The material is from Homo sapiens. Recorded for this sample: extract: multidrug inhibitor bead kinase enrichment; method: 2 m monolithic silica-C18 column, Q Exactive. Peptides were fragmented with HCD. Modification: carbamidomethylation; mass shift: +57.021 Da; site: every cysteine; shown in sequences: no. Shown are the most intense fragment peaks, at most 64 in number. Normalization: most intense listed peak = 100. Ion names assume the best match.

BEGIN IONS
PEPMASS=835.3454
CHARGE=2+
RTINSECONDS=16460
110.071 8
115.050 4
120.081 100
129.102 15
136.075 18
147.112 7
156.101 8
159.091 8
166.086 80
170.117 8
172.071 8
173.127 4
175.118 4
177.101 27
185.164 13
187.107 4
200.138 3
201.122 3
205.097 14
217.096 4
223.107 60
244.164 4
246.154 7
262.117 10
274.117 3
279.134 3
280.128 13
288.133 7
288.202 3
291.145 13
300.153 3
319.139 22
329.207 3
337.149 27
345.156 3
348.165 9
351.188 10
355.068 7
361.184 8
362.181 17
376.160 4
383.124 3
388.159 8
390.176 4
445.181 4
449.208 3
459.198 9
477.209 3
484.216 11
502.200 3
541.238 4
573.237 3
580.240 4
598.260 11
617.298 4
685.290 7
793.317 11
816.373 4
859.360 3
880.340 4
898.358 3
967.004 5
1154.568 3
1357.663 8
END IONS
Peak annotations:
int(GG): 115.050
imm F: 120.081
imm Y: 136.075
y1: 166.086
int(GGG): 172.071
a2: 177.101
b2: 205.097
y2: 223.107
b3: 262.117
y3: 280.128
a4: 291.145
b4: 319.139
y4: 337.149
a5: 362.181
b5: 390.176
b6-H2O: 459.198
b6: 477.209
y5: 484.216
y6: 541.238
b8-H2O: 573.237
y7: 598.260
y8: 685.290
b10-H2O: 793.317
y10: 859.360
b11: 898.358
Putative peptide: GFGGASGGGYSSSGGFGGGF, probability 99%
Chemical formula: C73H96N20O26
Calculated monoisotopic mass: 1668.6805 Da
Precursor error: -2.5 ppm
Matched intensity: 69%
Cleavages seen: 15 of 19
Neutral mass: 1668.676 Da
Order taken from the database: G1-F2, G7-Y10